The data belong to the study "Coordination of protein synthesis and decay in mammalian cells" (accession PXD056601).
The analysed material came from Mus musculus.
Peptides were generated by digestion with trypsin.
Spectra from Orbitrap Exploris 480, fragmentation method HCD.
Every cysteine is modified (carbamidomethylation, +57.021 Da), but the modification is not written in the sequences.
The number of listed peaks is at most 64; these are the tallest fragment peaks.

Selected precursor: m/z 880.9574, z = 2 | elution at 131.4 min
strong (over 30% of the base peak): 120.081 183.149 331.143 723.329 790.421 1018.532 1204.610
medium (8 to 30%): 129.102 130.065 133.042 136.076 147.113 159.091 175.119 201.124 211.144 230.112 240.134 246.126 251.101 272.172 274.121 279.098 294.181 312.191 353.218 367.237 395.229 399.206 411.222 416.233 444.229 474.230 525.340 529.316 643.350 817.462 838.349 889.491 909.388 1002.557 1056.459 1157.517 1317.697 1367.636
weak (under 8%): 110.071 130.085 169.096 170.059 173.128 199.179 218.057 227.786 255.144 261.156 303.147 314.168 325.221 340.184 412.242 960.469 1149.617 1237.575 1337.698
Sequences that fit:
  LGCLIWEVFNGSLPR: 99%
PTMs: only the fixed ones | Elemental formula: C81H125N21O21S | Mass error: -4.4 ppm | Bond coverage: 9 of 14 | From protein: N-terminal kinase-like protein (Scyl1, Q9EQC5) | Location: 208-222 | Species: Mus musculus | Observed mass: 1759.900 Da | Order not shown by the fragments: L1-C3, N10-L13
Ions assigned: [(1204.61, "y10+"), (331.14, "b3+"), (120.08, "F immonium"), (1018.53, "y9+"), (790.42, "y7+"), (183.15, "int(LP-CO)"), (889.49, "y8+"), (1317.70, "y11+"), (444.23, "b4+"), (272.17, "y2+"), (159.09, "W immonium"), (133.04, "C(cam) immonium"), (211.14, "int(LP)"), (175.12, "y1+"), (416.23, "a4+"), (643.35, "y6+"), (274.12, "int(CL)"), (201.12, "int(SL)"), (246.13, "int(CL-CO)"), (255.14, "y2-NH3+"), (303.15, "a3+"), (173.13, "int(SL-CO)")]